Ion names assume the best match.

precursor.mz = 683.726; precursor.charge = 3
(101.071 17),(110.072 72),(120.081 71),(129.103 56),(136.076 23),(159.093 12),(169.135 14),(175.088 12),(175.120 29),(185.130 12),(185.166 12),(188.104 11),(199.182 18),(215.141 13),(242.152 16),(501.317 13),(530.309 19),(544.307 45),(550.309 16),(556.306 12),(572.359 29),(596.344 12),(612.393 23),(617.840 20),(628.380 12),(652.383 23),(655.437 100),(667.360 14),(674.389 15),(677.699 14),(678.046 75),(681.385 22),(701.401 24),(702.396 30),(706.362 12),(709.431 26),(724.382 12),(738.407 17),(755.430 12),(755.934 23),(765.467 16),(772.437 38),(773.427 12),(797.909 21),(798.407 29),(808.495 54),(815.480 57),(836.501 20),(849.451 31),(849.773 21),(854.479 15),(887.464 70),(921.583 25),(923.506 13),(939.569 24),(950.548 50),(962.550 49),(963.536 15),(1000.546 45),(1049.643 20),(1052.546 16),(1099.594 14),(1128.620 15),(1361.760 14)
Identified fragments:
* 175.120 = y1
* 702.396 = y6
* 815.480 = y7
* 962.550 = y8
* 550.309 = y9^2+
* 755.934 = y13^2+
* 652.383 = b6
* 765.467 = b7
* 836.501 = b8
* 950.548 = b9
* 544.307 = b10^2+
* 617.840 = b11^2+
* 674.389 = b12^2+
* 738.407 = b13^2+
* 678.046 = p-NH3^3+
* 101.071 = Imm-Q
* 110.072 = Imm-H
* 120.081 = Imm-F
First choice: RGDIPLLANHFLQQLASR
Reliability: 0.90
PTMs: none
Elemental formula: C91H149N29O25
Monoisotopic mass: 2048.1279 Da
Intensity explained: 38%
Source protein: HTH-type transcriptional regulatory protein TyrR (DVU_0569, Q72EK9)
Location: 385-402
Measured neutral mass: 2048.156 Da
Probable co-eluting peptide: KLPAGEIVLQLDAEANVLR (3+), giving y4 501.317, y5 572.359, b6 596.344, y6 701.401, b7 709.431, y7 772.437, b8 808.495, y8 887.464, b9 921.583, y9 1000.546, b10 1049.643

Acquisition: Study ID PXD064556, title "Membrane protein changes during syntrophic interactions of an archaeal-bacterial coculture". Species in the dataset: Nitratidesulfovibrio vulgaris str. Hildenborough and Methanococcus maripaludis S2. Experimental condition: material: whole cells; medium: CCMA medium, anaerobic, 37 °C; time: stationary phase. Proteins were digested with trypsin. Spectra from Orbitrap Exploris 480, fragmentation method HCD.